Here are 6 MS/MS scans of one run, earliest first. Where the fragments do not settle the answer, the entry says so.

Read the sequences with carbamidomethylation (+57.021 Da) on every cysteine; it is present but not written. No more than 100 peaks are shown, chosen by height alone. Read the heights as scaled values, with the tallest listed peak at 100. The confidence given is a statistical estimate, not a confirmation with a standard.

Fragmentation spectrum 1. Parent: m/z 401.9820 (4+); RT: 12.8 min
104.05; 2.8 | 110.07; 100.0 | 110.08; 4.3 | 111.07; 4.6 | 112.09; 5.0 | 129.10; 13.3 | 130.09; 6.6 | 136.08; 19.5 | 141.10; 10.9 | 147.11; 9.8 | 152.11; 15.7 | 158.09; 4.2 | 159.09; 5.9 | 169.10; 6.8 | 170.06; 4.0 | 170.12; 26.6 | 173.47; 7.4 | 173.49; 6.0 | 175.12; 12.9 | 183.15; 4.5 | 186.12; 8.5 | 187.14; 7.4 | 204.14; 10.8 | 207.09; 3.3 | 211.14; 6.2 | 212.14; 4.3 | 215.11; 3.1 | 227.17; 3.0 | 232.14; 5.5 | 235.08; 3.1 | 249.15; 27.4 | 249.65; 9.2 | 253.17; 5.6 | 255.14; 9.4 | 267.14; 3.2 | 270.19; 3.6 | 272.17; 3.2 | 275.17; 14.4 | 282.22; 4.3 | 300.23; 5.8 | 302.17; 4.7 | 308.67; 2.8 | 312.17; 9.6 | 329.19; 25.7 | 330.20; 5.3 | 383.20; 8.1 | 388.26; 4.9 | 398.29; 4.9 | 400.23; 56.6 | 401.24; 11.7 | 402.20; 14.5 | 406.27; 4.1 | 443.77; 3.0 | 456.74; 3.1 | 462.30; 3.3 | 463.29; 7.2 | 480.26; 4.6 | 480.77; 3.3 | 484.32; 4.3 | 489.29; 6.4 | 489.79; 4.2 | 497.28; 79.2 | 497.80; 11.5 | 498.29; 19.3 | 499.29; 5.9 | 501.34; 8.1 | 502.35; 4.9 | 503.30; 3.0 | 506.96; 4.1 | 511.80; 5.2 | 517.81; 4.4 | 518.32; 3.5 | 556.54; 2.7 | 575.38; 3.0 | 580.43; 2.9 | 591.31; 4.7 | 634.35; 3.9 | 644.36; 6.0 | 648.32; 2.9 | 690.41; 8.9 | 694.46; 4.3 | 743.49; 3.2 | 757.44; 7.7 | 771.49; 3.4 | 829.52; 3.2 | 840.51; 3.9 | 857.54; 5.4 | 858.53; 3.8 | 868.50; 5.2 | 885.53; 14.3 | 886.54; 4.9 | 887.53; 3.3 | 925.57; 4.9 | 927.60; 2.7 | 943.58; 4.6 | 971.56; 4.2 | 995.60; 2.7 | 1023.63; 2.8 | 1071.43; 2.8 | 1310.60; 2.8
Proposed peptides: {"K(hib)LRPLYNHPAGPR": "45%"}
Matched peaks: 110.07 = immonium H, 111.07 = immonium H iso1, 112.09 = immonium R-NH3, 136.08 = immonium Y, 141.10 = PA-CO internal, 158.09 = y1-NH3, 169.10 = PA internal, 175.12 = y1, 183.15 = PL-CO internal, 187.14 = a1, 211.14 = PL internal, 249.15 = y5++, 249.65 = y5++ iso1, 255.14 = y2-NH3, 270.19 = LR internal, 272.17 = y2, 300.23 = a2, 312.17 = y3-NH3, 329.19 = y3, 330.20 = y3 iso1, 383.20 = y4-NH3, 400.23 = y4, 401.24 = y4 iso1, 480.26 = y5-NH3, 484.32 = b3, 497.28 = y5, 498.29 = y5 iso1, 499.29 = y5 iso2, 634.35 = y6, 694.46 = b5, 840.51 = b6-NH3, 857.54 = b6, 943.58 = a7, 971.56 = b7

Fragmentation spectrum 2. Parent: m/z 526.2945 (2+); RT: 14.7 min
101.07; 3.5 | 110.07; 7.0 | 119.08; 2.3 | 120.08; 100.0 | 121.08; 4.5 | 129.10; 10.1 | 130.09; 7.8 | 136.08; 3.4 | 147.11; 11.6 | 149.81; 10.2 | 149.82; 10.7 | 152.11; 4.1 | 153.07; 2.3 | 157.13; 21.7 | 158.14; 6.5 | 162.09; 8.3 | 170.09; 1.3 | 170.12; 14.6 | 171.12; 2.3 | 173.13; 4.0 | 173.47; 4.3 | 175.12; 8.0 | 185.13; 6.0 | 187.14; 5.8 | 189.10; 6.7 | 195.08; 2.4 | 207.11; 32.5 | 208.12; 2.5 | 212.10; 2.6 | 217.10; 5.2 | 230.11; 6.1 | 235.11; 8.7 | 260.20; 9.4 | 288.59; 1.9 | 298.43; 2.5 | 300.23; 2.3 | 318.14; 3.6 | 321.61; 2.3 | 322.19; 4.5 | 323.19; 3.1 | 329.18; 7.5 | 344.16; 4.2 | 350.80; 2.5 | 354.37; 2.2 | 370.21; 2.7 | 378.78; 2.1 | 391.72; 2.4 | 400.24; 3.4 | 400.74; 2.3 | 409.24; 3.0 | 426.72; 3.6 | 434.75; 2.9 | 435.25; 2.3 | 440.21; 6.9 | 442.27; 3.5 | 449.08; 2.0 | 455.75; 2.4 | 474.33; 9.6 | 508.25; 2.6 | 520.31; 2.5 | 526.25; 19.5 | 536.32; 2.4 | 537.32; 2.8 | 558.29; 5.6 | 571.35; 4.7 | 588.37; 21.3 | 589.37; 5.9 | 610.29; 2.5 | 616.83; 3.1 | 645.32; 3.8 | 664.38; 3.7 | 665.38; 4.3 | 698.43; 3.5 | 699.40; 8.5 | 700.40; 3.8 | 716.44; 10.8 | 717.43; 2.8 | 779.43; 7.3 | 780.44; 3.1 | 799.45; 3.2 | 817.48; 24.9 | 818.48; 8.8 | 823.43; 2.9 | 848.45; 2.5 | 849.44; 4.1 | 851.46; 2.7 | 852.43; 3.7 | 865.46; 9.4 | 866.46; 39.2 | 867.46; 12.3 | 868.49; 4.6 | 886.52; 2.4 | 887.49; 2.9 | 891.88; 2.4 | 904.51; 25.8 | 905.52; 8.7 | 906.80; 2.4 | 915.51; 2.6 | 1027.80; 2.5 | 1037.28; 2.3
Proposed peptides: {"FSTQNK(hib)LK": "90%"}
Matched peaks: 101.07 = immonium Q, 120.08 = immonium F, 121.08 = immonium F iso1, 129.10 = y1-H2O, 130.09 = y1-NH3, 147.11 = y1, 207.11 = a2, 208.12 = a2 iso1, 212.10 = TQ-H2O internal, 217.10 = b2-H2O, 230.11 = TQ internal, 235.11 = b2, 260.20 = y2, 318.14 = b3-H2O, 329.18 = NK(hib) internal, 344.16 = TQN internal, 400.24 = y6-H2O++, 400.74 = y6-H2O++ iso1, 409.24 = y6++, 442.27 = NK(hib)L internal, 474.33 = y3, 558.29 = TQNK(hib) internal, 571.35 = y4-NH3, 588.37 = y4, 589.37 = y4 iso1, 699.40 = y5-NH3, 716.44 = y5, 817.48 = y6, 818.48 = y6 iso1, 887.49 = y7-NH3, 904.51 = y7, 905.52 = y7 iso1

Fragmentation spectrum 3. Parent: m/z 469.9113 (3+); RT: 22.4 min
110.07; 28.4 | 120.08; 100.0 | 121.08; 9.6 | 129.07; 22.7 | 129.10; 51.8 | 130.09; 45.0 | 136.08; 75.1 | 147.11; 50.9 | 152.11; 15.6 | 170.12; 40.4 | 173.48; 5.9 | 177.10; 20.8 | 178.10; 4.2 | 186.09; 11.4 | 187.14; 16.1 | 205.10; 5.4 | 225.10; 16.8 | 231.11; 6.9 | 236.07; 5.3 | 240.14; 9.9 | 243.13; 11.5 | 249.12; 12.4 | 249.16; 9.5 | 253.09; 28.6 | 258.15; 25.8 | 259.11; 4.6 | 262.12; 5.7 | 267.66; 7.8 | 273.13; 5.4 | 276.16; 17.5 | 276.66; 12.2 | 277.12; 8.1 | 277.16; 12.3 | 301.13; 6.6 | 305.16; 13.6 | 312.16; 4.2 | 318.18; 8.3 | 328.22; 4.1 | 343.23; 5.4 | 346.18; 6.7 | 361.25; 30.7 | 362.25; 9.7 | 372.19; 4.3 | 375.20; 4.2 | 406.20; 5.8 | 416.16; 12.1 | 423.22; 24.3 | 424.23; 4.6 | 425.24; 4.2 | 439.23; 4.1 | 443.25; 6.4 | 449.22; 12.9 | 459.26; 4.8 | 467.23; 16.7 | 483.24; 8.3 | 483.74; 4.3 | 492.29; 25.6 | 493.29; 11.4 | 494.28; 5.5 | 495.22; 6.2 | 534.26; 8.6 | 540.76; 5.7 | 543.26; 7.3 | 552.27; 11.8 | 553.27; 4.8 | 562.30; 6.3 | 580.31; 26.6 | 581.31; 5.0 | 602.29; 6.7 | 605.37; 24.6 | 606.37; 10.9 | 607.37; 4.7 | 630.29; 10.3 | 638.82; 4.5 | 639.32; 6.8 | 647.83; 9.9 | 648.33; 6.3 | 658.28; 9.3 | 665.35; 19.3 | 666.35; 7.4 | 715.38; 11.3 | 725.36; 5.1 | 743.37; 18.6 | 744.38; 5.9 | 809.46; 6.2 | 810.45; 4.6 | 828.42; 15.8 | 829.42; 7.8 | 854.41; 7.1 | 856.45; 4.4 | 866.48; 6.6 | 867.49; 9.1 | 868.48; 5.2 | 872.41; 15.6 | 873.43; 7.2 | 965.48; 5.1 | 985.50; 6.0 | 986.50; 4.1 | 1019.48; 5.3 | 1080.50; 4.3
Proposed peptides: {"LK(hib)DHYLEFEK": "80%"}
Matched peaks: 110.07 = immonium H, 120.08 = immonium F, 121.08 = immonium F iso1, 129.10 = y1-H2O, 130.09 = y1-NH3, 136.08 = immonium Y, 147.11 = y1, 225.10 = DH-CO internal, 243.13 = LE internal, 249.12 = EF-CO internal, 253.09 = DH internal, 258.15 = y2-H2O, 259.11 = EF-H2O internal, 273.13 = HY-CO internal, 276.16 = y2, 277.12 = EF internal, 277.16 = YL internal, 301.13 = HY internal, 328.22 = b2, 372.19 = b5++, 406.20 = y3-NH3, 416.16 = DHY internal, 423.22 = y3, 424.23 = y3 iso1, 425.24 = b3-H2O, 443.25 = b3, 467.23 = K(hib)DH internal, 483.24 = y7++, 483.74 = y7++ iso1, 534.26 = y4-H2O, 540.76 = y8++, 543.26 = HYLE internal, 552.27 = y4, 553.27 = YLEF internal, 562.30 = b4-H2O, 580.31 = b4, 581.31 = b4 iso1, 630.29 = K(hib)DHY internal, 638.82 = y9-H2O++, 639.32 = y9-H2O++ iso1, 647.83 = y9++, 648.33 = y9++ iso1, 665.35 = y5, 715.38 = a5, 725.36 = b5-H2O, 743.37 = b5, 744.38 = b5 iso1, 828.42 = y6, 829.42 = y6 iso1, 856.45 = b6, 965.48 = y7, 985.50 = b7, 986.50 = b7 iso1, 1080.50 = y8

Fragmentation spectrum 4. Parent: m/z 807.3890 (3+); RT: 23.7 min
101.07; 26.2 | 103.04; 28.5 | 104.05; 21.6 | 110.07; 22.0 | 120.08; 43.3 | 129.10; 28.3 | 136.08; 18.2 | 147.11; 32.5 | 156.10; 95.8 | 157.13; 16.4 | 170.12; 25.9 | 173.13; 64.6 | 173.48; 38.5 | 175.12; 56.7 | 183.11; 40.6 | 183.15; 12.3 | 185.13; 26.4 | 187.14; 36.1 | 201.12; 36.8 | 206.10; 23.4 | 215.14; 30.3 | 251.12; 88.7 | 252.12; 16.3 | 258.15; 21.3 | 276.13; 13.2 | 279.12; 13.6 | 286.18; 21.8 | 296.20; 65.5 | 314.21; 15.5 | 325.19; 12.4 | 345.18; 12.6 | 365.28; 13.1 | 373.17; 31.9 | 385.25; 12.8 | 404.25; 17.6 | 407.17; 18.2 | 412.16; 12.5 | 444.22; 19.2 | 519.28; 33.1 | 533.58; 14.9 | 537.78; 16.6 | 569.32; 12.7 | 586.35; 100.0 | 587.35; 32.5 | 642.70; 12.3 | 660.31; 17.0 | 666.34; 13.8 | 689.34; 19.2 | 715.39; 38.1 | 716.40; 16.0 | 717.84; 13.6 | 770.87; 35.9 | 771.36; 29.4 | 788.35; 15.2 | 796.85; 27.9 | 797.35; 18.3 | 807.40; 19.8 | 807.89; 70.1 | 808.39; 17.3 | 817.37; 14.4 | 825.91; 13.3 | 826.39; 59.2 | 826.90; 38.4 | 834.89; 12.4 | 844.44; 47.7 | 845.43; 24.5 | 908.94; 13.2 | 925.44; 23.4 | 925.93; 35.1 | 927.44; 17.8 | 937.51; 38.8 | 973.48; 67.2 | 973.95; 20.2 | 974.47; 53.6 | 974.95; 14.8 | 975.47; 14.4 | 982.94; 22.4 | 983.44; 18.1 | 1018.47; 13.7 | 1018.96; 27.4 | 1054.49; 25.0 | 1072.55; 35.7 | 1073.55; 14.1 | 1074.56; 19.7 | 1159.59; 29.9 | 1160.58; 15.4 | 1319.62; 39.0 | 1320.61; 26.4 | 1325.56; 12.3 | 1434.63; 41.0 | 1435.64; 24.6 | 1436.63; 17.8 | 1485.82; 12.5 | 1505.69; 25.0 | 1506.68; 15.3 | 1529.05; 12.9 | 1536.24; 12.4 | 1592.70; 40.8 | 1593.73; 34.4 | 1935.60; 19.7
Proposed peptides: {"VTLAAN(deam)GK(lac)SADCSVEEEPWKR": "90%"}
Matched peaks: 173.13 = a2, 175.12 = y1, 183.11 = b2-H2O, 201.12 = b2, 286.18 = TLA internal, 296.20 = b3-H2O, 314.21 = b3, 345.18 = GK(lac)S internal, 373.17 = N(deam)GK(lac) internal, 385.25 = b4, 569.32 = y4-NH3, 586.35 = y4, 587.35 = y4 iso1, 660.31 = y10++, 715.39 = y5, 716.40 = y5 iso1, 717.84 = y11++, 788.35 = y13-NH3++, 796.85 = y13++, 797.35 = y13++ iso1, 844.44 = y6, 925.44 = y15++, 925.93 = y15++ iso1, 973.48 = y7, 973.95 = y16-H2O++, 974.47 = y7 iso1, 975.47 = y7 iso2, 982.94 = y16++, 983.44 = y16++ iso1, 1018.47 = y17++, 1072.55 = y8, 1073.55 = y8 iso1, 1159.59 = y9, 1319.62 = y10, 1320.61 = y10 iso1, 1434.63 = y11, 1435.64 = y11 iso1, 1436.63 = y11 iso2, 1505.69 = y12, 1506.68 = y12 iso1, 1592.70 = y13

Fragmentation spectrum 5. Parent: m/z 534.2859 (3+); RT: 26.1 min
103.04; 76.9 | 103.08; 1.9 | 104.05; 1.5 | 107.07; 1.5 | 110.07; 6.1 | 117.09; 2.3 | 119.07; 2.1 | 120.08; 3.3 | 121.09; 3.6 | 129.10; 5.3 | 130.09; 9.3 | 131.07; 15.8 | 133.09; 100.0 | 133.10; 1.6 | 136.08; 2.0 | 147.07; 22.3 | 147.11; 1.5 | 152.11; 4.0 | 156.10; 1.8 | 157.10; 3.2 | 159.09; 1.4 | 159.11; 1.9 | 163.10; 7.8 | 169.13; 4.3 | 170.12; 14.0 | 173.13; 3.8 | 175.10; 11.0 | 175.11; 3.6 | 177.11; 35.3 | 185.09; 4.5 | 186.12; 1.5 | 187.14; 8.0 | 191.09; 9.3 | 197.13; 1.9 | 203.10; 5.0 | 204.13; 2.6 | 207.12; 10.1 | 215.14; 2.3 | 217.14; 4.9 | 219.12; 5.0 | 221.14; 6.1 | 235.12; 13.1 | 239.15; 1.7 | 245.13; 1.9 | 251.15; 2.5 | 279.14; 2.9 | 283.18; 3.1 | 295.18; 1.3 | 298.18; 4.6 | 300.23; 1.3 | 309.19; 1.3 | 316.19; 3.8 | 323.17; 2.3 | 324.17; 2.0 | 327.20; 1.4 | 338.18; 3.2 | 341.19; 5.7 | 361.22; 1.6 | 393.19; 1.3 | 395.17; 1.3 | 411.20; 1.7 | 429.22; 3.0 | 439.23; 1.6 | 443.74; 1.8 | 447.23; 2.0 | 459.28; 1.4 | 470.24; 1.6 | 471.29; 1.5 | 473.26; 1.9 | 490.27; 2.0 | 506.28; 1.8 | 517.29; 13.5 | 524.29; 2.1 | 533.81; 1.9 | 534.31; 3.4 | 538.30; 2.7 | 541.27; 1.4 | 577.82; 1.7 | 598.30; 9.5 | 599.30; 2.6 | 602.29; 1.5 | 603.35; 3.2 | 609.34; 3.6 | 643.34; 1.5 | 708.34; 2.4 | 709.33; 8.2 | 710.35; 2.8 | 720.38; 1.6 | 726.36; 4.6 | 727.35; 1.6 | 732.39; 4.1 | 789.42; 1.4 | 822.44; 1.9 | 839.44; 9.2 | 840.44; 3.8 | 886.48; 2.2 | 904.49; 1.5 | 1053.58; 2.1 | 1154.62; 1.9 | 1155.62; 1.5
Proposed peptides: {"TTLMTK(hib)LQGAEHGK": "90%"}
Matched peaks: 104.05 = immonium M, 110.07 = immonium H, 129.10 = y1-H2O, 130.09 = y1-NH3, 147.11 = y1, 175.11 = a2, 185.09 = b2-H2O, 186.12 = y2-H2O, 203.10 = b2, 204.13 = y2, 298.18 = b3-H2O, 316.19 = b3, 324.17 = y3-NH3, 341.19 = y3, 429.22 = b4-H2O, 447.23 = b4, 470.24 = y4, 541.27 = y5, 577.82 = y10++, 598.30 = y6, 599.30 = y6 iso1, 643.34 = y11++, 708.34 = y7-H2O, 709.33 = y7-NH3, 726.36 = y7, 727.35 = y7 iso1, 839.44 = y8, 840.44 = y8 iso1, 1053.58 = y9, 1154.62 = y10, 1155.62 = y10 iso1

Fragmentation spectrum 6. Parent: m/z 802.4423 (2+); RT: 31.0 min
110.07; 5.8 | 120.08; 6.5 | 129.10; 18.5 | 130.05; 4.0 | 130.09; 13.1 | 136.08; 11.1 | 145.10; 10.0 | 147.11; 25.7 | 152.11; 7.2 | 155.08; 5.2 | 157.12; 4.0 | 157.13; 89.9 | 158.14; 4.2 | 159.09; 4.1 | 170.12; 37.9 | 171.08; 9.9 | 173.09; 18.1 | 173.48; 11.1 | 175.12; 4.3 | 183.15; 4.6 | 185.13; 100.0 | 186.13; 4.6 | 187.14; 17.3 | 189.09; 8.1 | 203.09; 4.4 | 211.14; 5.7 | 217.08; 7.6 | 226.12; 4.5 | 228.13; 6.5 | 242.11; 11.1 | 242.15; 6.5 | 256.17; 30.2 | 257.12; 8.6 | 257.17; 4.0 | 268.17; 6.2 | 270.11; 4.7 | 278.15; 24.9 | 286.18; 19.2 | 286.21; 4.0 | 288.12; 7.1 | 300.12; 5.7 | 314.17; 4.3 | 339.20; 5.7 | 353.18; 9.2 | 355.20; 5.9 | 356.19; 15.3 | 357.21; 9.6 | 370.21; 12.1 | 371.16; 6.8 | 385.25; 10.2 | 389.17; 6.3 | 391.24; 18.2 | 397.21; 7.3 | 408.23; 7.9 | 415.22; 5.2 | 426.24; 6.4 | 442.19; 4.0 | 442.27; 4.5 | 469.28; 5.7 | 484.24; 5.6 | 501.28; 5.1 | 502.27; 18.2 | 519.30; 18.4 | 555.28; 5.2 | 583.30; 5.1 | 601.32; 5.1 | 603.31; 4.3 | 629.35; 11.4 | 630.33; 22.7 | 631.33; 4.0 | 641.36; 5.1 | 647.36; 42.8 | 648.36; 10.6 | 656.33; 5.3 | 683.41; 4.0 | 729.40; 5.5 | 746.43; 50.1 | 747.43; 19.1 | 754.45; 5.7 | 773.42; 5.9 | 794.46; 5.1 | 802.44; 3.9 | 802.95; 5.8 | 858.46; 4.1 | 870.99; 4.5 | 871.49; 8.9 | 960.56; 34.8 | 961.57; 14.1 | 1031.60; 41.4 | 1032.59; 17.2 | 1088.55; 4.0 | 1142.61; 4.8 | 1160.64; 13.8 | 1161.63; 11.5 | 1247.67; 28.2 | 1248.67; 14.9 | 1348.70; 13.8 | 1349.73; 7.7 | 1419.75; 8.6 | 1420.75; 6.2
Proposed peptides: {"ALATSEAK(hib)VQQLMK": "90%"}
Matched peaks: 129.10 = y1-H2O, 130.09 = y1-NH3, 145.10 = AT-CO internal, 147.11 = y1, 155.08 = AT-H2O internal, 157.13 = a2, 158.14 = a2 iso1, 171.08 = TS-H2O internal, 173.09 = AT internal, 185.13 = b2, 186.13 = b2 iso1, 189.09 = TS internal, 217.08 = SE internal, 228.13 = VQ internal, 242.15 = QL internal, 256.17 = b3, 257.12 = QQ internal, 257.17 = b3 iso1, 270.11 = SEA-H2O internal, 278.15 = y2, 286.18 = AK(hib) internal, 288.12 = SEA internal, 339.20 = b4-H2O, 356.19 = VQQ internal, 357.21 = b4, 370.21 = QQL internal, 389.17 = ATSE internal, 391.24 = y3, 397.21 = EAK(hib)-H2O internal, 415.22 = EAK(hib) internal, 426.24 = b5-H2O, 442.27 = K(hib)VQ internal, 469.28 = VQQL internal, 501.28 = y4-H2O, 502.27 = y4-NH3, 519.30 = y4, 555.28 = b6-H2O, 630.33 = y5-NH3, 631.33 = y5-NH3 iso1, 647.36 = y5, 648.36 = y5 iso1, 729.40 = b13++, 746.43 = y6, 747.43 = y6 iso1, 802.44 = p++, 802.95 = p++ iso1, 858.46 = b8, 960.56 = y7, 961.57 = y7 iso1, 1031.60 = y8, 1032.59 = y8 iso1, 1142.61 = y9-H2O, 1160.64 = y9, 1247.67 = y10, 1248.67 = y10 iso1, 1348.70 = y11, 1419.75 = y12, 1420.75 = y12 iso1

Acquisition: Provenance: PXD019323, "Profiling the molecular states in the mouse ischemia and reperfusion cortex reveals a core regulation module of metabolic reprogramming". The sample originates from Mus musculus. Brain tissue lysed in 8 M urea, reduced, alkylated, trypsin digested; lactylpeptides enriched with pan anti-lactyllysine antibody beads; nanoLC (EASY-nLC 1000, 15 cm C18) on Q Exactive Plus, DDA top 12. The digestion used trypsin. Acquisition: HCD on Q Exactive Plus.